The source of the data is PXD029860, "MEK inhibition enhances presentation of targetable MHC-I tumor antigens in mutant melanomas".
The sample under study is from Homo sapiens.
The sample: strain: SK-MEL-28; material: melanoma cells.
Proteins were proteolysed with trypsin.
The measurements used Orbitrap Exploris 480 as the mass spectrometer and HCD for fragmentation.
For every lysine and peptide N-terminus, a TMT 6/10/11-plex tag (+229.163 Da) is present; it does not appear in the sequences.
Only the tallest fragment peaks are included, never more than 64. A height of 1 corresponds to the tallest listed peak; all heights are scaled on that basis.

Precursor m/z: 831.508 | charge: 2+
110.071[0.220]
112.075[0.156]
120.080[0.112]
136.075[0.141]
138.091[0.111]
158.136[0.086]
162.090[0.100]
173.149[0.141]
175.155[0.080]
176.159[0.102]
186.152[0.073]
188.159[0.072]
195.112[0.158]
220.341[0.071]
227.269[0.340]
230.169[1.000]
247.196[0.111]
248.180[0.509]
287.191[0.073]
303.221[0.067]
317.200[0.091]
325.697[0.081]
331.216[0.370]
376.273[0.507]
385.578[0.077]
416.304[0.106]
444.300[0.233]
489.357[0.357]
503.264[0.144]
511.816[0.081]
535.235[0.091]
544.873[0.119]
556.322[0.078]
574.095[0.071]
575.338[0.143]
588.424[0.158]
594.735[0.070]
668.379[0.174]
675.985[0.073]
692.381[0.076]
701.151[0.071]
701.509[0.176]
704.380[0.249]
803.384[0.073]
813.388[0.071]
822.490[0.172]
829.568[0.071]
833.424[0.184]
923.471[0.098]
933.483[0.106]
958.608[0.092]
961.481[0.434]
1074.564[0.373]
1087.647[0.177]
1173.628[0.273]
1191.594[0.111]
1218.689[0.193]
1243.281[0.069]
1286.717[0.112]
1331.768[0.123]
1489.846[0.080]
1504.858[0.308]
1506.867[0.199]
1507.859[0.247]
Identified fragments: 376.27 (y1 +K), 489.36 (y2 +L), 588.42 (y3 +V), 701.51 (y4 +L), 829.57 (y5 +Q), 958.61 (y6 +E), 1087.65 (y7 +E), 1218.69 (y8 +M), 1331.77 (y9 +I), 331.22 (b1 +T), 444.30 (b2 +I), 575.34 (b3 +M), 704.38 (b4 +E), 833.42 (b5 +E), 961.48 (b6 +Q), 1074.56 (b7 +L), 1173.63 (b8 +V), 1286.72 (b9 +L), 303.22 (a1), 416.30 (a2), 933.48 (a6), 822.49 (precursor-H2O++), 230.17 (cleaved tag)
Rank 1: TIMEEQLVLK
Confidence: 0.99
Could also be: -
Monoisotopic mass: 1660.9839 Da | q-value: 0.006 | Protein's organism: Homo sapiens | Order not shown by the fragments: none